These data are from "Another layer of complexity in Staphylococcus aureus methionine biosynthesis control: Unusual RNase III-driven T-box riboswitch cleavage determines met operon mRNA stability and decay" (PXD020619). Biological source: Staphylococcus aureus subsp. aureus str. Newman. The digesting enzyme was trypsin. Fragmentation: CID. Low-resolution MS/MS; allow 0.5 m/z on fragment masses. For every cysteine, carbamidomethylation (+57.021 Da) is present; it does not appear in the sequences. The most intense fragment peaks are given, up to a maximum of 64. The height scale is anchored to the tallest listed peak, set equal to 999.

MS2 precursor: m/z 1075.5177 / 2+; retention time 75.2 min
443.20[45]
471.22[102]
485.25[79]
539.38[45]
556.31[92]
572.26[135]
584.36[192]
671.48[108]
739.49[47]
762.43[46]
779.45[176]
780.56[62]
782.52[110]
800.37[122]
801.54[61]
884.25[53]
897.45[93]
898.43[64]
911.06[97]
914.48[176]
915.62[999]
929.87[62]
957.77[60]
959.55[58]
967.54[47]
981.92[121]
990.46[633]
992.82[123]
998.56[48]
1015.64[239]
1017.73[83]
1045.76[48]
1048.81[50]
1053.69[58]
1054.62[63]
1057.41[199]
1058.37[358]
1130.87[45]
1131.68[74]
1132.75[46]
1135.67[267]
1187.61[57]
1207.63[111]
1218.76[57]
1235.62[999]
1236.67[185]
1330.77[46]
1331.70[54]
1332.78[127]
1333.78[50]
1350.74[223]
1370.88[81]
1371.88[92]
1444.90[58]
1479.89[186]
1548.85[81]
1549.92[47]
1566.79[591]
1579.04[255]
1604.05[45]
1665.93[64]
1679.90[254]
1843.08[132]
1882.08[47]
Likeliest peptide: VAHYISENTGYPFVSSENK(+8.01)
Match probability: 99%
Chemical formula: C90[13C]6H140N22[15N]2O32
Calculated monoisotopic mass: 2149.0207 Da
Backbone bonds with an ion: 12 of 18
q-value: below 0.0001
From protein: Fumarate hydratase class II (fumC, P64172)
Taxon: Staphylococcus aureus
Measured neutral mass: 2149.021 Da
Residues whose order the peaks leave open: V1-A2, S6-E7, G10-Y11, F13-V14, S16-E17, N18-K19
Annotation: y4 485.25; y5 572.26; y8 915.62; y10 1135.67; y11 1236.67; y12 1350.74; y14 1566.79; y15 1679.90; y16 1843.08; y17(2+) 990.46; b4 471.22; b5 584.36; b7 800.37; b8 914.48; b9 1015.64; b11 1235.62; b12 1332.78; b14 1579.04; b15 1665.93; b17 1882.08; y14-H2O 1548.85; b7-H2O 782.52; b8-NH3 897.45; b9-NH3 998.56; b10-H2O 1054.62; y6 or b6 671.48; y13 or b13 1479.89; b8-NH3 iso1 898.43; y14-H2O iso1 1549.92